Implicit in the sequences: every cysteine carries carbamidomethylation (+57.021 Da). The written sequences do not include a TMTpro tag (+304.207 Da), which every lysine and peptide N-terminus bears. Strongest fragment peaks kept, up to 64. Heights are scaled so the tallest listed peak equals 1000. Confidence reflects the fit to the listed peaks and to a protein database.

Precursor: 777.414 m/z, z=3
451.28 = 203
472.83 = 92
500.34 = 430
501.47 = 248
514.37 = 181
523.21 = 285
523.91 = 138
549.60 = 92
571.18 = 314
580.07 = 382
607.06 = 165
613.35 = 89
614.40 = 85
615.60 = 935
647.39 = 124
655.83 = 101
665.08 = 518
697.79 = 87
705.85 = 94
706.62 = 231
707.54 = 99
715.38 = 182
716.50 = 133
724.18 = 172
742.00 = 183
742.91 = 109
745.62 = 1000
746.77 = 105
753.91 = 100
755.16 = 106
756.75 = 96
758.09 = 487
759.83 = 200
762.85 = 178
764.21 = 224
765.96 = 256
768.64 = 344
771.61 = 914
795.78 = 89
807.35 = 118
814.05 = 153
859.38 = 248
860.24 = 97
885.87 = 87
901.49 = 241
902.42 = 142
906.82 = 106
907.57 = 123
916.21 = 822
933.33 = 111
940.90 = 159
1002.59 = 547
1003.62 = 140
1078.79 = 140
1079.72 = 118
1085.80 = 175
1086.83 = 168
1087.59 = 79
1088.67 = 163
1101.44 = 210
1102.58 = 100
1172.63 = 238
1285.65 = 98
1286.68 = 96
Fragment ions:
y7++ 451.28
b5++ 472.83
y4 500.34
b7++ 580.07
y5 613.35
b8++ 615.60
b3 647.39
b9++ 665.08
b10++ 715.38
precursor-H2O+++ 771.61
b11++ 795.78
b12++ 859.38
y7 901.49
y7 isotope 902.42
b13++ 916.21
y8 1002.59
y8 isotope 1003.62
b16++ 1078.79
y10 1172.63
y11 1285.65
y11 isotope 1286.68
Best hit: TQICHTLAVTCQLPIDR
Match probability: 0.99
Lower-ranked matches: n/a
Elemental formula: C93[13C]7H169N27[15N]2O30S2; Calculated monoisotopic mass: 2329.2207 Da; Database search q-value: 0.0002; Protein match: DNA repair protein RAD51 homolog 1 (RAD51, Q06609); Residues: 134-150; Species: Homo sapiens; Residues the ladder does not order: T1-I3, C4-H5, P14-D16

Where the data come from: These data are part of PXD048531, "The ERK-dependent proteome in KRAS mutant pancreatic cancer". The sample was taken from Homo sapiens. The study maps ERK-dependent protein and phosphosite changes in KRAS mutant pancreatic cancer cell lines treated with the selective ERK1/2 inhibitor SCH772984 or DMSO for 1 and 24 h. Each cell line forms one TMTpro 16-plex set (quadruplicates per condition and time), fractionated by high-pH reversed phase and analysed for global proteome and Fe-NTA/TiO2-enriched phosphoproteome. The sample: material: cultured cells; health: pancreatic ductal adenocarcinoma (KRAS mutant); extract: total peptides (global proteome); multiplexed conditions: SCH772984 1 uM vs vehicle (DMSO), 1 h and 24 h; fraction: 8. The protein sample was treated with trypsin for digestion. Recorded with CID fragmentation (instrument: Orbitrap Fusion Lumos). Fragment m/z values are accurate only to about 0.5.